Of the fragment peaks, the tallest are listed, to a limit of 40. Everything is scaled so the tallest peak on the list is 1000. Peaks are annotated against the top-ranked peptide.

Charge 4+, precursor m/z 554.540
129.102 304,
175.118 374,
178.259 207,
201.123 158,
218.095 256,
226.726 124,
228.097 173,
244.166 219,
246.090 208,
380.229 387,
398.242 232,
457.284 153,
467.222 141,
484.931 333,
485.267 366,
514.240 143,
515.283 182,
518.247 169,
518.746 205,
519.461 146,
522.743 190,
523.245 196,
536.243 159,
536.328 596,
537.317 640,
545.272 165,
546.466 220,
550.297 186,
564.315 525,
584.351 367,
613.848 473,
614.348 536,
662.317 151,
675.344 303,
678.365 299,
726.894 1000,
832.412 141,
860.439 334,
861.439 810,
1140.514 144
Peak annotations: 175.12 is y1 +R; 584.35 is y5; 564.32 is y10++; 613.85 is y11++ +V; 678.37 is y12++ +E; 726.89 is y13++ +P; 484.93 is y13+++; 515.28 is b5; 662.32 is b6 +M[Oxidation]; 398.24 is y7-H2O++; 485.27 is y13+++ iso1; 614.35 is y11++ iso1
Rank 1: AKDTVM[Oxidation]TPEVGEQTKPKPSR (confidence 0.90)
Modifications: oxidation on M6; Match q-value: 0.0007; Residues the ladder does not order: A1-V5, G11-K15, P16-S19

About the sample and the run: Experimental condition: organism: Saccharomyces cerevisiae. Cleaved with trypsin. Precursor fragmentation: HCD.